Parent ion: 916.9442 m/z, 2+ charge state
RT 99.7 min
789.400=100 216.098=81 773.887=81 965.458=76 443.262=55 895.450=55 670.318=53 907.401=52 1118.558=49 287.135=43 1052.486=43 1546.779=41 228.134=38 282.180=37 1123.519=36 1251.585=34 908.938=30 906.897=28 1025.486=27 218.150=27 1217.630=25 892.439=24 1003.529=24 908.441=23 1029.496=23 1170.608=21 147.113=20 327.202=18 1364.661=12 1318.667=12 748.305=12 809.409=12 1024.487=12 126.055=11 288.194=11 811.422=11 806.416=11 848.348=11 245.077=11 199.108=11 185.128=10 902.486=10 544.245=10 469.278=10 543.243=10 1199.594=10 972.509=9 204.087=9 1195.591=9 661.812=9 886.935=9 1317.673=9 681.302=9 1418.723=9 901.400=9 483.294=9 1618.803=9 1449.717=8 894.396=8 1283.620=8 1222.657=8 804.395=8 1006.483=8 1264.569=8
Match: SQAPTMVDTIPSEVETK, probability 90%
Modified residues: none
Mass error: -7.4 ppm
Intensity explained: 37%
Bond coverage: 9 of 16
Protein's organism: Homo sapiens
Neutral mass: 1831.874 Da
Explained peaks:
789.40  y7
216.10  b2
773.89  y14^2
1118.56  y10
287.14  b3
1546.78  y14
908.94  p-17^2+i
1217.63  y11
1003.53  y9
908.44  p-17^2
147.11  y1
809.41  y15^2
902.49  y8
544.25  internal PTMVD
1449.72  y13

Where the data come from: Biological source: Homo sapiens. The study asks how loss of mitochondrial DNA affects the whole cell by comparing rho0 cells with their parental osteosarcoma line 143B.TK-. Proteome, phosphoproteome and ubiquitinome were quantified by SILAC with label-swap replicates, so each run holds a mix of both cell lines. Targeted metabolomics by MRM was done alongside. Experimental condition: material: cells; strain: 143B.TK- and its rho0 derivative (mixed); method: SILAC labelling, Q Exactive; silac mix: rho0 cells versus parental 143B.TK- cells. Digestion enzyme: trypsin. The method of fragmentation was HCD.